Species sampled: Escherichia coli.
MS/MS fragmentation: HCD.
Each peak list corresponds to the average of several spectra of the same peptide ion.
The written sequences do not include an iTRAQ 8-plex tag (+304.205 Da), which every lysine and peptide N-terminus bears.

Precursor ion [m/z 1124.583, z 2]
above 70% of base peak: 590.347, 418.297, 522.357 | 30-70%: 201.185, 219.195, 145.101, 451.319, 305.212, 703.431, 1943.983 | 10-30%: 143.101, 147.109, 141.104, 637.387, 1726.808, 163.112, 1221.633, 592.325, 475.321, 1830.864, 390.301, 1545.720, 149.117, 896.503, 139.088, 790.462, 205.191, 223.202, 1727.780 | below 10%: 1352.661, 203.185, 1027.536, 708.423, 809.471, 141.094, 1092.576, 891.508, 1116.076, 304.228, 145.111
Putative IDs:
1. IGDISTSNEMSTADAK (99%)
PTMs: only the fixed ones; Molecular formula: C79[13C]14H158N24[15N]2O35S; Monoisotopic mass: 2247.1514 Da; Explained intensity: 59%; Protein's organism: Escherichia coli
Annotated peaks: 590.347 b3; 418.297 b1; 522.357 y2; 451.319 y1; 305.212 cleaved tag; 703.431 b4; 637.387 y3; 1726.808 b14; 1221.633 b9; 475.321 b2; 1830.864 y15; 390.301 a1; 1545.720 y12; 896.503 y6; 790.462 b5; 1352.661 b10; 1027.536 y7; 708.423 y4; 809.471 y5; 1092.576 b8; 891.508 b6; 1116.076 p-17^2